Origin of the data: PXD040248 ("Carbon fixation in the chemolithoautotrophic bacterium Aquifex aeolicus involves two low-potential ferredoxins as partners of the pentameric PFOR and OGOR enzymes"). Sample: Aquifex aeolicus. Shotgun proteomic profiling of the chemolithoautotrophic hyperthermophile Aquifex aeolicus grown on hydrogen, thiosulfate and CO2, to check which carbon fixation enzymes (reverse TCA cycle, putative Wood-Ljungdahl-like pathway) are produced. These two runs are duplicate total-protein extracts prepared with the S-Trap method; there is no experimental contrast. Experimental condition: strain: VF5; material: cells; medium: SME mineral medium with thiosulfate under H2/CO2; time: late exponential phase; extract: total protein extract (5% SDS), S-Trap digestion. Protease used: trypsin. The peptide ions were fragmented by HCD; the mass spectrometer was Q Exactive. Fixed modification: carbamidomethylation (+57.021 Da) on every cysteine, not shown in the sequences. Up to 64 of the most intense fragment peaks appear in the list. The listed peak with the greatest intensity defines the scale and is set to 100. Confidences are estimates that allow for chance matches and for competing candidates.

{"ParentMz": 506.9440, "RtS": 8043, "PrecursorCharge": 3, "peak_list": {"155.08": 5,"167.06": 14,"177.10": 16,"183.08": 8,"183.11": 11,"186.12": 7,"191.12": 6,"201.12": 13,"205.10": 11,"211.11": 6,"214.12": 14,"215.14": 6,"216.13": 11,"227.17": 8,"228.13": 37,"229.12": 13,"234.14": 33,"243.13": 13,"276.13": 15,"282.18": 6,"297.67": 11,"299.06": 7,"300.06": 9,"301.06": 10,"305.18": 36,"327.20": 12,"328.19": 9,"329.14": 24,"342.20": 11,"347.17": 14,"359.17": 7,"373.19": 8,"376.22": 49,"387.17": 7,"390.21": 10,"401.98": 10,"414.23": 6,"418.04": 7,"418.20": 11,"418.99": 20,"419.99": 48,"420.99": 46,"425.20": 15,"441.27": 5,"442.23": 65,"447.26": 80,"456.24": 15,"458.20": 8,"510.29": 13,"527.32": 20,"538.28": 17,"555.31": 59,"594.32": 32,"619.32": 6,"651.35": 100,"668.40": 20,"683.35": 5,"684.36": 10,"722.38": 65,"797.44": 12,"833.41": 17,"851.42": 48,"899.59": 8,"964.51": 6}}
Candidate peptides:
1) LNVDIIEAGFAAASK	99%
Modifications: none | Elemental formula: C68H111N17O22 | Theoretical neutral mass: 1517.8090 Da | Precursor mass error: +0.8 ppm | Matched intensity: 75% | Bonds covered: 12 of 14 | Source protein: 2-isopropylmalate synthase (leuA, O67862) | Organism: Aquifex aeolicus | Order not fixed by the main ion series: L1-N2, S14-K15
Fragment assignments: 177.10: int(GF-CO), 186.12: int(NV-CO), 201.12: int(DI-CO), 205.10: int(GF), 211.11: b2-NH3, 214.12: int(NV), 215.14: int(IE-CO), 216.13: y2-H2O, 227.17: int(II), 228.13: b2, 229.12: int(DI), 234.14: y2, 243.13: int(IE), 276.13: int(AGF), 297.67: y6^2, 305.18: y3, 327.20: b3, 328.19: int(VDI), 329.14: int(NVD), 342.20: int(DII), 347.17: int(AGFA), 376.22: y4, 414.23: a4, 425.20: b4-NH3, 441.27: int(VDII), 442.23: b4, 447.26: y5, 527.32: a5, 538.28: b5-NH3, 555.31: b5, 594.32: y6, 651.35: y7, 668.40: b6, 722.38: y8, 797.44: b7, 833.41: y9-H2O, 851.42: y9, 964.51: y10